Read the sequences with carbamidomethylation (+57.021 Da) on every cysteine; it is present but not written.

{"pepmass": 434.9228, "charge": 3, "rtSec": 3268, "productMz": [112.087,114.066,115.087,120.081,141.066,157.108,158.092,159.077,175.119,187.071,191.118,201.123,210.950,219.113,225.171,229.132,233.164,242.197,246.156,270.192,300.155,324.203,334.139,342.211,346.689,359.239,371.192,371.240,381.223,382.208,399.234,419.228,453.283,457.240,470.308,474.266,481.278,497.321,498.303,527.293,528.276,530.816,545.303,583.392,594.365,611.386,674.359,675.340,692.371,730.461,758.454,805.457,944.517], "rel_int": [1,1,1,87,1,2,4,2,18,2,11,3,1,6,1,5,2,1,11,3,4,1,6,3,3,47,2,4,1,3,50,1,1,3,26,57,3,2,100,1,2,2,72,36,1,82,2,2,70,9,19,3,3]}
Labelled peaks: y1 (175.119) | y2 (246.156) | y3 (359.239) | y4 (474.266) | y5 (545.303) | y6 (692.371) | y6(2+) (346.689) | y7 (805.457) | b2 (270.192) | b3 (399.234) | b4 (498.303) | b5 (611.386) | b6 (758.454) | b8 (944.517) | y1-18 (157.108) | y1-17 (158.092) | y2-17 (229.132) | y3-17 (342.211) | y4-17 (457.240) | y5-18 (527.293) | y5-17 (528.276) | y6-18 (674.359) | y6-17 (675.340) | b3-18 (381.223) | b3-17 (382.208) | b3-18(2+) (191.118) | b4-17 (481.278) | b5-17 (594.365) | a2 (242.197) | a3 (371.240) | a4 (470.308) | a5 (583.392) | a6 (730.461) | int. AD-28 (159.077) | int. AD (187.071) | int. FA (219.113) | int. ADL (300.155) | int. FAD (334.139) | int. ADLA (371.192) | immonium R-17 (112.087) | immonium F (120.081)
Peptide matches:
* RLEVIFADLAR, probability 99%
Molecular formula: C59H99N17O16; Share of listed intensity explained: 97%; Backbone bonds with an ion: 9 of 10; Source protein: NCK-interacting protein with SH3 domain (NCKIPSD, Q9NZQ3); Residues: 381-391; Observed mass: 1301.747 Da

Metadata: This one is from Homo sapiens. Fragmentation used: HCD.